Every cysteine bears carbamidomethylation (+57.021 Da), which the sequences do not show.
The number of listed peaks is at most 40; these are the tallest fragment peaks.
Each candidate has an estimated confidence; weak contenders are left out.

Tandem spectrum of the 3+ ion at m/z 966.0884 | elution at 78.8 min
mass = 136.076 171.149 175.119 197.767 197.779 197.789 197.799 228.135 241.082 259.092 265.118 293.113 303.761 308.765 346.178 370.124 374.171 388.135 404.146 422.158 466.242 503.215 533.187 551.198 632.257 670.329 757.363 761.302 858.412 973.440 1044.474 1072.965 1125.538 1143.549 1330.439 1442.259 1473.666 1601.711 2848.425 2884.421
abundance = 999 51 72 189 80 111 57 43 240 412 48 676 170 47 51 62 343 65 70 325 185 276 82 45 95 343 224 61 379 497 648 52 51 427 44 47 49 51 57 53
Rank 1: (-17.03)-QVYEEEYGSNLEDDVVADTSGFYQR (0.99)
Modified residues: cyclisation to pyroglutamate on the N-terminus; Chemical formula: C126H178N30O49; Calculated monoisotopic mass: 2895.2359 Da; Mass error: +2.6 ppm; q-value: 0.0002
Fragment ions: Imm-Y 136.08, YE internal 293.11, y9 1044.47, y8 973.44, y10 1143.55, EE internal 259.09, y7 858.41, b3 374.17, y5 670.33, YEE internal 422.16, b4 503.22, EE-H2O internal 241.08, y6 757.36, y3 466.24, b5 632.26, y1 175.12, YEE-H2O internal 404.15, EEE internal 388.14, EEE-H2O internal 370.12, b6 761.30, y14 1601.71, y10-H2O 1125.54, a3 346.18, YE-CO internal 265.12, YEEE internal 551.20, NL internal 228.14

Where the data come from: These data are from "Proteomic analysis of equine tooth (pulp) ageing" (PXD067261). Sample origin: Equus caballus. Label-free proteomics of horse cheek tooth dental pulp to characterise protein changes with ageing and dental disease. Teeth came from mature adult, old healthy and diseased (apical infection) horses, with old healthy teeth as age-matched controls for disease. Sample details: material: dental pulp of cheek tooth; extract: guanidine hydrochloride extract. Peptides were generated by digestion with trypsin. Acquired on Q Exactive HF.